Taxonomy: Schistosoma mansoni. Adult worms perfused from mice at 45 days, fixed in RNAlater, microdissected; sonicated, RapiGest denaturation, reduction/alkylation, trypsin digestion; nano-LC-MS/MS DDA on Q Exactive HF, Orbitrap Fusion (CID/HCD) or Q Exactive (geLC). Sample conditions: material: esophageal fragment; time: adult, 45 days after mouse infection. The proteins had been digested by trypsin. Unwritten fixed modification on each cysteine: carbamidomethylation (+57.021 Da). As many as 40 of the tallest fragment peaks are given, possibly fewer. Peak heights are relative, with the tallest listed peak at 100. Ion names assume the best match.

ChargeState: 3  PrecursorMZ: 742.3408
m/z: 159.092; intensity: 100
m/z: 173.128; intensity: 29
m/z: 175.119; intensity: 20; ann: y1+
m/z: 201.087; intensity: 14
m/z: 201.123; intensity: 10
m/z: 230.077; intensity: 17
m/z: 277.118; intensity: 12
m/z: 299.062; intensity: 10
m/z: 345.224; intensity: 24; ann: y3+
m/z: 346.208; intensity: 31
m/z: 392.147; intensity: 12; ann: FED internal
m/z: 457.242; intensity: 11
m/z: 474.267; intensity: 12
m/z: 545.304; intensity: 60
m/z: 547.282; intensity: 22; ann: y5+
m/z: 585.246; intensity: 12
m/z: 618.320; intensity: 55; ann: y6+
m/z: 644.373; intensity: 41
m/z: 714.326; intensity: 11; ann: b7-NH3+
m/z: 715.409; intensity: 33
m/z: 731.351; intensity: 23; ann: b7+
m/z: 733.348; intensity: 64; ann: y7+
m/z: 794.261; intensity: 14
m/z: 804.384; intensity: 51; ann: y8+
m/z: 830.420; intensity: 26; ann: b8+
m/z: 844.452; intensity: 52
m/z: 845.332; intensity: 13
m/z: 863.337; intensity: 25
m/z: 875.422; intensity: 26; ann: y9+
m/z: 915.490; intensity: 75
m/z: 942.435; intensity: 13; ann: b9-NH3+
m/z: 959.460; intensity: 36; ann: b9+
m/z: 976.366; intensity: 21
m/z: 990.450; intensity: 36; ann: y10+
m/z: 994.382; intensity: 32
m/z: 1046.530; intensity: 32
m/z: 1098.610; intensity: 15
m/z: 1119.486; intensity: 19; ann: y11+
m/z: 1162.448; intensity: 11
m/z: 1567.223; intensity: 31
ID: NPPGFAFVEFEDAADASDAVR
How sure: firm, 99%
Runners-up: nothing close
Error: -3.0 ppm
Residues the ladder does not order: N1-F7, S17-D18, A19-V20